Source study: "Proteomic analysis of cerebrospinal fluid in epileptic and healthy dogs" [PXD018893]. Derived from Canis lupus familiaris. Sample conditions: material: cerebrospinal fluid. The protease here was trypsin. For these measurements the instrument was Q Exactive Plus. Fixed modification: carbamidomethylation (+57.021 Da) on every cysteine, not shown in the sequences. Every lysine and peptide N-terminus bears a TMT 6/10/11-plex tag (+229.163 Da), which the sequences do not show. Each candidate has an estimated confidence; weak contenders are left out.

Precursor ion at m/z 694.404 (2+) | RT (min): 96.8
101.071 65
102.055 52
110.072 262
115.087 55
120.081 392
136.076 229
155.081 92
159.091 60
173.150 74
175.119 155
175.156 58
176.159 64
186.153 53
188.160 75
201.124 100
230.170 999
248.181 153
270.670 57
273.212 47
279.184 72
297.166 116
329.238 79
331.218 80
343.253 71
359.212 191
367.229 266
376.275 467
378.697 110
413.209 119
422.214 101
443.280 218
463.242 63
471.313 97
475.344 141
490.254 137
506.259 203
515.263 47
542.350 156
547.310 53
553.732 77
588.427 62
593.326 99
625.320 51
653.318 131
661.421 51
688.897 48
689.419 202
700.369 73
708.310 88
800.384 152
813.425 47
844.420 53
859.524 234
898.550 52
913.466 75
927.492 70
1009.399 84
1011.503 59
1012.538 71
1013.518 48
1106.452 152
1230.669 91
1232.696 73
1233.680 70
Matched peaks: {"230.170": "cleaved tag", "376.275": "y1", "120.081": "Imm-F", "136.076": "Imm-Y", "359.212": "b1", "800.384": "b4", "475.344": "y2", "490.254": "b2", "653.318": "b3", "331.218": "a1", "913.466": "b5", "1012.538": "b6", "588.427": "y3", "102.055": "Imm-E", "625.320": "a3"}
Peptide call: EMYFLVK [confident]
Theoretical neutral mass: 1386.7987 Da
Intensity explained: 40%
Bonds covered: 6 of 6
Species: Canis lupus
Precursor neutral mass: 1386.793 Da
Order taken from the database: none